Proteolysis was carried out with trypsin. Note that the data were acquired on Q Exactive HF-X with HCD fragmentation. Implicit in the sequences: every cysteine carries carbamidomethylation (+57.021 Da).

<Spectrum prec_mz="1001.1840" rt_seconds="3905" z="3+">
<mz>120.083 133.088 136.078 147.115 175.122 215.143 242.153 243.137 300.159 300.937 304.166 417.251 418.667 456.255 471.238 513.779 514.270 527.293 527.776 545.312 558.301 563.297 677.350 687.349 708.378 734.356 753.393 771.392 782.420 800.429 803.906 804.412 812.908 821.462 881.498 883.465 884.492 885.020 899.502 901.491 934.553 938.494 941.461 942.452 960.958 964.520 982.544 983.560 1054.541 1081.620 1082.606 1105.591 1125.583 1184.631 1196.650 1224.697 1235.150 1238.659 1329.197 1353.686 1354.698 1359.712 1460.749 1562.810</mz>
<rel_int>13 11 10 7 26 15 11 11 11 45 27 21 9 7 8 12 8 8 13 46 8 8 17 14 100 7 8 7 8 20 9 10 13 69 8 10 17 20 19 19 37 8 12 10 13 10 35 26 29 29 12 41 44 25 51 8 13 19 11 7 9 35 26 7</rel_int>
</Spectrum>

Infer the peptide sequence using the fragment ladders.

The neutral mass is 3000.530 Da for the 3+ precursor at m/z 1001.1840.

With water plus a proton (19.018) as the starting point, the y ladder from the C-terminus reads:
y1 175.122: +156.104 = R
y2 304.166: +129.044 = E
y3 417.251: +113.085 = L/I
y4 545.312: +128.061 = Q
y5 708.378: +163.066 = Y
y6 821.462: +113.084 = L/I
y7 934.553: +113.091 = L/I
y8 1081.620: +147.067 = F
y9 1196.650: +115.030 = D
y10 1359.712: +163.062 = Y
y11 1460.749: +101.037 = T
The gap from the last y ion to the whole peptide (MH+) is 1540.79, which corresponds to a gap (residues unknown)

b ladder, starting at 1.007 for a proton, read from the N-terminus:
b2 242.153: +241.146 = a gap consistent with L/I + Q
b(n) 941.461: +699.308 = a gap (residues unknown)
b(n) 1054.541: +113.080 = L/I
b(n) 1125.583: +71.042 = A
b(n) 1238.659: +113.076 = L/I
b(n) 1353.686: +115.027 = D

Between the cleavages of b 1353.686 and y 1460.749, by the precursor mass: 188.11 = a gap (residues unknown)

Together the steps give <241.146><699.308>LALD<188.11>TYDFLLYQLER, with each open stretch written as its mass. Any L could be I.

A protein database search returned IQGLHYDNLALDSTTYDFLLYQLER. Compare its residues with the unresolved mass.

241.146 Da is IQ, whose residues add up to 241.143.
699.308 Da is GLHYDN, whose residues add up to 699.298.
188.11 Da is ST, whose residues add up to 188.080.
Peptide mass: 3000.487 Da (calculated).

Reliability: 99%
Peak labels: 708.38: y5, 821.46: y6, 1196.65: y9, 545.31: y4, 1125.58: b10, 934.55: y7, 1359.71: y10, 1081.62: y8, 1054.54: b9, 304.17: y2, 1460.75: y11, 175.12: y1, 417.25: y3, 1238.66: b11, 677.35: b12(2+), 215.14: LE-28 internal, 120.08: immonium F, 812.91: b15-18(2+), 960.96: b17(2+), 527.78: b9(2+), 941.46: b8, 243.14: LE internal, 300.16: ALD internal, 242.15: b2, 136.08: immonium Y, 1354.70: b12 M+1, 471.24: b8(2+), 563.30: b10(2+), 527.29: y4-18, 1353.69: b12, 771.39: b14(2+)